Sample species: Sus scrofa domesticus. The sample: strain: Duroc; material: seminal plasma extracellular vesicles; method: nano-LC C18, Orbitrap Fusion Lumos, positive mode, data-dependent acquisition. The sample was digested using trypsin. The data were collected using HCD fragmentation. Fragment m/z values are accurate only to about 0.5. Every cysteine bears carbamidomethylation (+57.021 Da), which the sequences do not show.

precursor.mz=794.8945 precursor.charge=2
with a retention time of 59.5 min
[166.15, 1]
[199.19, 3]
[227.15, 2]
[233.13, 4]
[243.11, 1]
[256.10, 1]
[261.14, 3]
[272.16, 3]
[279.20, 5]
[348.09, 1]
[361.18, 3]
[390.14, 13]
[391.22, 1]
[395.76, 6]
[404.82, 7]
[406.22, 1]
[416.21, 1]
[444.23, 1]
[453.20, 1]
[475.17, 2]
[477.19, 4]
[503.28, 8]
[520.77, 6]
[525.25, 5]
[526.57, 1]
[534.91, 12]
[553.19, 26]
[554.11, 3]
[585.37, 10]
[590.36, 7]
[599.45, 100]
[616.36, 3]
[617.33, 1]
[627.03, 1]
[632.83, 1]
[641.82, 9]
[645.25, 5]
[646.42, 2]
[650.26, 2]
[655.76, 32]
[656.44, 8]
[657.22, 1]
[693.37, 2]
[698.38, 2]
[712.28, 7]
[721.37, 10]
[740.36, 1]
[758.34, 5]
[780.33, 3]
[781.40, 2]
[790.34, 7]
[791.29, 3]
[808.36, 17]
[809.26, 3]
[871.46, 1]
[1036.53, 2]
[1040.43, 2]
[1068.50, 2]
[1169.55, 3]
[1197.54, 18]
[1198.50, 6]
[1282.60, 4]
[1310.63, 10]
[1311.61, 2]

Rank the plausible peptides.
RDSGHPASPYEIIF (prob. 0.99)

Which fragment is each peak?
y2-H2O 261.14
b2 272.16
y2 279.20
b7++ 361.18
b4 416.21
y4-H2O 503.28
a5 525.25
b10++ 534.91
b5 553.19
b5 M+1 554.11
b11++ 599.45
b6 650.26
b12++ 655.76
a7 693.37
b7 721.37
a8 780.33
y6 781.40
b8-H2O 790.34
b8 808.36
b8 M+1 809.26
b10 1068.50
a11 1169.55
b11 1197.54
b11 M+1 1198.50
a12 1282.60
b12 1310.63
b12 M+1 1311.61

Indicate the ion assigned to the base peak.
Ion b11++ is the peak at m/z 599.45: the first 11 residues (RDSGHPASPYE), charge 2+.

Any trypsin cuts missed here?
Yes: after R1 (1 in all).

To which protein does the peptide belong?
Major seminal plasma glycoprotein PSP-I (P35495), residues 114 to 127 (other genes whose proteins hold it: 2).